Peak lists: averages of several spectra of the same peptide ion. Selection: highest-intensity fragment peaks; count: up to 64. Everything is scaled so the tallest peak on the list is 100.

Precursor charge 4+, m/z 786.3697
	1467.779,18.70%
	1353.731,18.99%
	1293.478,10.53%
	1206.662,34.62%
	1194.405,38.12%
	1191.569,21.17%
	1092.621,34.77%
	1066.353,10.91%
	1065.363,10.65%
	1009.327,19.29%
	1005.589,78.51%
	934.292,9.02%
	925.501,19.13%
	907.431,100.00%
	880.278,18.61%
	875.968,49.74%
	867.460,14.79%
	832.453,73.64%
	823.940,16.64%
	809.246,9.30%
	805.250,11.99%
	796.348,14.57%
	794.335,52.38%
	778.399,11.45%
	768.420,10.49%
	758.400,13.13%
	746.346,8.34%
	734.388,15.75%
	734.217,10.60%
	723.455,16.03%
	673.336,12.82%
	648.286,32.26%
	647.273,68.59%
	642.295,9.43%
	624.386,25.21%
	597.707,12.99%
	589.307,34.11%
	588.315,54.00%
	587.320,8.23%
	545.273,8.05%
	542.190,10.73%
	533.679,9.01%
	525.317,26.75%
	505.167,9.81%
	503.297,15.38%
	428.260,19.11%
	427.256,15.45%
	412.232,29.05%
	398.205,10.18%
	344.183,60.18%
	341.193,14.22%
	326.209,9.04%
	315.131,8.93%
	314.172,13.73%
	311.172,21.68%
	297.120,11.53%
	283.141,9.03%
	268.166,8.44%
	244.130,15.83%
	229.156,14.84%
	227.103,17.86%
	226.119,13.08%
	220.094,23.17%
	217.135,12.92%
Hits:
- AC[Glutathione]EEAAEGQVVSPVNFNSPGQVVIAGHK: very high, 99%
PTMs: glutathionylation on C2
Formula: C132H208N38O47S2
Monoisotopic mass: 3141.4495 Da
Backbone bonds with an ion: 18 of 27
Protein match: Malonyl CoA-acyl carrier protein transacylase (fabD, P0AAI9)
Taxon: Escherichia coli
Order not fixed by the main ion series: A1-A5, P13-V14, P19-Q21, G26-K28
Peak identities: 283.14 (int PGQ) | 297.12 (int EGQ-H2O) | 311.17 (int PVN) | 315.13 (int EGQ) | 341.19 (y3) | 398.21 (int SPVN) | 412.23 (y4) | 503.30 (y10(2+)) | 525.32 (y5) | 624.39 (y6) | 723.46 (y7) | 734.39 (y14(2+)) | 809.25 (b5) | 823.94 (y16-NH3(2+)) | 832.45 (y16(2+)) | 867.46 (y17-NH3(2+)) | 875.97 (y17(2+)) | 880.28 (b6) | 925.50 (y18(2+)) | 1005.59 (y10) | 1009.33 (b7) | 1066.35 (b8) | 1092.62 (y11) | 1194.41 (b9) | 1206.66 (y12) | 1293.48 (b10) | 1353.73 (y13) | 1467.78 (y14)

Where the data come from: Material from Escherichia coli was analysed. Peptide fragmentation: HCD.